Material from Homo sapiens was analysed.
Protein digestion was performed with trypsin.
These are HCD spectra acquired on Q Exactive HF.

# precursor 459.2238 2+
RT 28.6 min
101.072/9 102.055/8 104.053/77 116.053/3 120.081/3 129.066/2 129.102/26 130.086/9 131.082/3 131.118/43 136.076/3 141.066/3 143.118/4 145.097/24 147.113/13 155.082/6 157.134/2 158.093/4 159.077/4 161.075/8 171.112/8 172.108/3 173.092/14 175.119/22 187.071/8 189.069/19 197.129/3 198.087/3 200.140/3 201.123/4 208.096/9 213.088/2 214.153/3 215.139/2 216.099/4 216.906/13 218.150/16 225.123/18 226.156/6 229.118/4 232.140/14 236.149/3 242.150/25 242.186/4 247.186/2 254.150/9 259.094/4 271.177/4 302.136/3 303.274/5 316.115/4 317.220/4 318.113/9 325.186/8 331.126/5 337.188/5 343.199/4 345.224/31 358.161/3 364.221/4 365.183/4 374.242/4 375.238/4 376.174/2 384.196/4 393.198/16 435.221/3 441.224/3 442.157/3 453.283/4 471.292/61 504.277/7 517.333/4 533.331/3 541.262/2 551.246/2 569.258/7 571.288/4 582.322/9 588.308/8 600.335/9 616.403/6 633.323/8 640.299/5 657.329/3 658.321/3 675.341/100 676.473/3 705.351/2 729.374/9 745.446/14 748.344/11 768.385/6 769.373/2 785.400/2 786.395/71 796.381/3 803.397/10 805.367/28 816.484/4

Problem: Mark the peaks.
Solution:
147.113,y1+
218.150,y2+
317.220,y3+
374.242,y4+
471.292,y5+
236.149,y5++
600.335,y6+
729.374,y7+
786.395,y8+
189.069,b2+
318.113,b3+
129.102,y1-H2O+
130.086,y1-NH3+
200.140,y2-H2O+
201.123,y2-NH3+
582.322,y6-H2O+
768.385,y8-H2O+
769.373,y8-NH3+
161.075,a2+
254.150,int PGV
316.115,int GQ(+0.98)E
325.186,int PGVA
102.055,imm E
104.053,imm M

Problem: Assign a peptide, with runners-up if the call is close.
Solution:
  MGQ(+0.98)EPGVAK (99%)

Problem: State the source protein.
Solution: Claudin-11 (CLDN11, O75508), residues 108 to 116.